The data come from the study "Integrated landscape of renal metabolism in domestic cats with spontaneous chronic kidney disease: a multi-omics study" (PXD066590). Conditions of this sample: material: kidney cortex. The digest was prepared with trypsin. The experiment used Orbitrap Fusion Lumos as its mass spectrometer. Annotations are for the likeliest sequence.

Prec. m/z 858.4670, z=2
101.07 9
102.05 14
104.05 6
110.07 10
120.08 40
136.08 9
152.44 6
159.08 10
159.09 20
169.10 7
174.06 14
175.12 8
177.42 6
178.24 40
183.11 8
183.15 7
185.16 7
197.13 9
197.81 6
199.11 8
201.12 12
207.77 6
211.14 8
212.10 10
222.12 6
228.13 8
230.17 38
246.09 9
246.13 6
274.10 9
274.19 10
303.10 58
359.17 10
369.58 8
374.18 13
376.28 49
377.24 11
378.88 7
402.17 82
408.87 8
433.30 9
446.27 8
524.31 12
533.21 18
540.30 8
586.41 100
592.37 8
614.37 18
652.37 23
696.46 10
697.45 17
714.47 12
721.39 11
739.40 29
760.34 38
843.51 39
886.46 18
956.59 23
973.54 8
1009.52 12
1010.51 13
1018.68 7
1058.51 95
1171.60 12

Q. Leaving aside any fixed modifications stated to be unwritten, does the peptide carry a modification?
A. Yes. On the peptide: acetylation on the N-terminus and a TMT 6/10/11-plex tag on K12.

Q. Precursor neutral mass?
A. 1714.919 Da = 2 × (m/z − 1.00728).

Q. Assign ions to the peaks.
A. Imm-Q at 101.07 | Imm-E at 102.05 | Imm-M at 104.05 | b1 at 174.06 | internal PI-CO at 183.15 | internal PI at 211.14 | internal NL at 228.13 | cleaved tag at 230.17 | internal MN at 246.09 | b2 at 303.10 | internal MNL at 359.17 | a3 at 374.18 | y1 at 376.28 | b3 at 402.17 | b4 at 533.21 | y3 at 586.41 | y4-H2O at 696.46 | y4-NH3 at 697.45 | y4 at 714.47 | b6 at 760.34 | y5 at 843.51 | y6 at 956.59

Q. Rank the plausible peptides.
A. (ac)-MEVMNLIEQPIK(tmt) - secure, 99%

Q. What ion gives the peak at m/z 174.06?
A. The ion b1 accounts for m/z 174.06: the first residue (M), charge 1+.

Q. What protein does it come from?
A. Junction plakoglobin (JUP, A0ABI8A071), residues 49 to 60.